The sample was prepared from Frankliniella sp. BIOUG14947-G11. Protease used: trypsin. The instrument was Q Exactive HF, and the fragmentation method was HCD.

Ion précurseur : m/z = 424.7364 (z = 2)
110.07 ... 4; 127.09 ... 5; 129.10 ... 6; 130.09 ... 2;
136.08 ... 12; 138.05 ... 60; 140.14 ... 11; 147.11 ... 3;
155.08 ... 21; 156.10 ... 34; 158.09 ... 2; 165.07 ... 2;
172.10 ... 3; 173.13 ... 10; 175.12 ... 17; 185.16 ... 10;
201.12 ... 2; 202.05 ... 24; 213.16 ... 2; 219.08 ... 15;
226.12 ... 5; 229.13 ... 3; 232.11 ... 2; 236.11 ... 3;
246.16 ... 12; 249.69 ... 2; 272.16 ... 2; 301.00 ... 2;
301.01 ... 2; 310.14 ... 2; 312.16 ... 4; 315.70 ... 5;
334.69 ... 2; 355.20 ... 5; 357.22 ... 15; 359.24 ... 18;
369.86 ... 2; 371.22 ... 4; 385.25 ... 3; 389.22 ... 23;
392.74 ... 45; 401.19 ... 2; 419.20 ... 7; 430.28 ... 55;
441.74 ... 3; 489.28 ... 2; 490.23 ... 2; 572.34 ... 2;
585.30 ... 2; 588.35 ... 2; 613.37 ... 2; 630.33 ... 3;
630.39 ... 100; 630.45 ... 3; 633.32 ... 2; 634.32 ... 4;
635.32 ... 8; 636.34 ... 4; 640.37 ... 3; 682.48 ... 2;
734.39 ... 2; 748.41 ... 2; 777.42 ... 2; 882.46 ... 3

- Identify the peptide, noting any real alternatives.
  AM[Oxidation]K[Lactyl]ALAR [fairly confident]

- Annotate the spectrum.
    155.08 b_2-CH4SO+
  158.09 y_1-NH3+
  175.12 y_1+
  219.08 b_2+
  229.13 y_2-NH3+
  246.16 y_2+
  272.16 int K[Lactyl]A
  315.70 y_5++
  355.20 b_3-CH4SO+
  357.22 y_6-CH4SO++
  359.24 y_3+
  385.25 int K[Lactyl]AL
  389.22 y_6++
  392.74 precursor-CH4SO++
  401.19 b_3-H2O+
  419.20 b_3+
  430.28 y_4+
  490.23 b_4+
  613.37 y_5-NH3+
  630.39 y_5+
  777.42 y_6+

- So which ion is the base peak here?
  The annotation at m/z 630.39 is y_5+, which stands for the last 5 residues (KALAR), charge 1+.

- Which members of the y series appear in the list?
  y1, y2, y3, y4, y5 and y6.